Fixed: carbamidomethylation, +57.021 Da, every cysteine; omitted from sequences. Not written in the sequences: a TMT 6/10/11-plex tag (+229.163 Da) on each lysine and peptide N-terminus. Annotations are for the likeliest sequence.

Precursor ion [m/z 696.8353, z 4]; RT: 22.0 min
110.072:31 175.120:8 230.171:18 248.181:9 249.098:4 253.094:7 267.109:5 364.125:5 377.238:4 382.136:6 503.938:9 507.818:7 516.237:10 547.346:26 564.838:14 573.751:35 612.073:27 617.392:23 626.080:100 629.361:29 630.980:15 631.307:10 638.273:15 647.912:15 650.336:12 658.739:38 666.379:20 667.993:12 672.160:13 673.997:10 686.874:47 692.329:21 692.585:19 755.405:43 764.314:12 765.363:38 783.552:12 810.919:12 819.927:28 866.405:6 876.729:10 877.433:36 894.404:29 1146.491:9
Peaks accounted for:
mz,ion
175.12,y1 +R
507.82,y8 2+
564.84,y9 2+ +N
629.36,y10 2+ +E
686.87,y11 2+ +D
755.41,y12 2+ +H
503.94,y12 3+
819.93,y13 2+ +E
877.43,y14 2+ +D
630.98,y15 3+ +H
674.00,y16 3+ +E
377.24,b1 +F
650.34,b4 +ASD
765.36,b5 +D
894.40,b6 +E
516.24,b7 2+ +H
1146.49,b8 +D
573.75,b8 2+
638.27,b9 2+ +E
764.31,b11 2+ +HD
810.92,y13-H2O 2+
866.41,a6
692.33,precursor-H2O 4+
692.59,precursor-NH3 4+
249.10,EH-H2O internal
253.09,HD internal
267.11,EH internal
364.13,DEH-H2O internal
382.14,DEH internal
110.07,Imm-H
230.17,cleaved tag
Hits:
* FASDDEHDEHDENGATGPVKR, firm
Precursor mass error: -1.1 ppm | Share of listed intensity explained: 63% | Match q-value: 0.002 | Protein match: Lupus La protein (SSB, P05455) | Position in protein: 364-384 | Protein's organism: Homo sapiens

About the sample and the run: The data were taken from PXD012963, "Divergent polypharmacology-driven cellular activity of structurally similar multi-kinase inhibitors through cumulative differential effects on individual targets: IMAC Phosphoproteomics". Species of origin: Homo sapiens. Enzymatic digestion was performed using trypsin. The mass spectrometer was Q Exactive.